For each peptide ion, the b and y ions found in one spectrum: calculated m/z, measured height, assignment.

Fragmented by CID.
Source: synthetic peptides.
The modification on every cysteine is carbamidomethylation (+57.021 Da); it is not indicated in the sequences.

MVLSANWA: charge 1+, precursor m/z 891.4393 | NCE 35
(276.134 0.010) y2,(344.200 0.020) b3,(390.177 0.041) y3,(431.232 0.071) b4,(461.214 0.041) y4,(502.269 0.082) b5,
(548.246 0.122) y5,(616.312 0.235) b6,(661.330 0.255) y6,(760.399 0.020) y7,(802.392 1.000) b7

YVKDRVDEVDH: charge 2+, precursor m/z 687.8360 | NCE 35
(263.139 0.070) b2,(271.104 0.170) y2,(370.172 0.100) y3,(391.234 0.030) b3,(499.215 0.140) y4,(506.261 0.170) b4,
(556.770 0.090) y9^2,(606.304 0.100) y10^2,(610.301 0.400) b10^2,(614.242 0.040) y5,(662.362 0.030) b5,(713.310 0.020) y6,
(761.430 0.100) b6,(869.411 0.220) y7,(876.457 0.420) b7,(984.438 0.110) y8,(1005.500 0.190) b8,(1104.568 0.300) b9,
(1112.533 0.030) y9,(1211.601 0.020) y10,(1219.595 1.000) b10

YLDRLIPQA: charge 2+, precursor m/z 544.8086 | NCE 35
(218.114 0.010) y2,(277.155 0.010) b2,(315.166 0.700) y3,(428.250 0.020) y4,(436.255 0.020) b7^2,(500.285 0.200) b8^2,
(661.367 0.020) b5,(774.451 1.000) b6,(812.462 0.050) y7

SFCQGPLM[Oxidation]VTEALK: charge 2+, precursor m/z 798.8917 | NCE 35
(260.197 0.020) y2,(331.234 0.060) y3,(395.138 0.080) b3,(460.277 0.060) y4,(460.760 0.010) y8^2,(523.197 0.060) b4,
(537.797 0.020) y10^2,(561.324 0.130) y5,(580.218 0.080) b5,(601.826 0.050) y11^2,(660.393 0.120) y6,(681.841 1.000) y12^2,
(755.376 0.060) y13^2,(790.355 0.140) b7,(807.428 0.070) y7,(920.512 0.030) y8,(937.391 0.050) b8,(1017.565 0.360) y9,
(1036.459 0.070) b9,(1074.586 0.670) y10,(1137.507 0.050) b10,(1202.645 0.180) y11,(1266.549 0.050) b11,(1337.586 0.040) b12,
(1362.676 0.030) y12,(1450.671 0.120) b13